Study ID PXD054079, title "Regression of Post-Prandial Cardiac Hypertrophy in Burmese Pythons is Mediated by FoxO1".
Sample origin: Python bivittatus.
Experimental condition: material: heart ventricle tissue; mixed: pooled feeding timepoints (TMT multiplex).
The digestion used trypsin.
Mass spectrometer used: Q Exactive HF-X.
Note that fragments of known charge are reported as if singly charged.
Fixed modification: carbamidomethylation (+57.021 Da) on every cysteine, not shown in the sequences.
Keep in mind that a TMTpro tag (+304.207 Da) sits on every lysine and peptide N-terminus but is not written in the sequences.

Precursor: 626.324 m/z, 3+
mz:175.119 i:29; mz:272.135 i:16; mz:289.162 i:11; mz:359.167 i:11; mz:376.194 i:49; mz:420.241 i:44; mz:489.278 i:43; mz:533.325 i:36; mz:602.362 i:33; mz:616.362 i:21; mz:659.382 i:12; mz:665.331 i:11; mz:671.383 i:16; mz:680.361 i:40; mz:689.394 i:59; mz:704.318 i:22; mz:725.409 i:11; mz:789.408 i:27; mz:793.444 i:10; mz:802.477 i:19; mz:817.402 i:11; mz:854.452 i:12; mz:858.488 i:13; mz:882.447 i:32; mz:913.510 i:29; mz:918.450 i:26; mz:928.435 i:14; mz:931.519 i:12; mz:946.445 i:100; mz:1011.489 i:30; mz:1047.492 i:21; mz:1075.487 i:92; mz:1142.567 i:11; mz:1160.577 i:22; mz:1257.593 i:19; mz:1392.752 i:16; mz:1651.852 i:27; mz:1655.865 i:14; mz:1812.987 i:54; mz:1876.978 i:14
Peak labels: 175.12 = y1, 289.16 = y2, 376.19 = y3, 489.28 = y4, 602.36 = y5, 689.39 = y6, 802.48 = y7, 931.52 = y8, 420.24 = b1, 533.33 = b2, 680.36 = b3, 793.44 = b4, 946.45 = b5, 1075.49 = b6, 272.14 = y2-NH3, 359.17 = y3-NH3, 671.38 = y6-H2O, 913.51 = y8-H2O, 616.36 = b3-CH4SO, 882.45 = b5-CH4SO, 928.44 = b5-H2O, 1011.49 = b6-CH4SO, 1257.59 = b8-H2O, 918.45 = a5, 1047.49 = a6
Top candidate: DIM(ox)LEELSLLSNR with an aluminium ion in place of three protons (+23.958 Da); the site is not settled (highly likely, 90%)
Precursor neutral mass: 1875.950 Da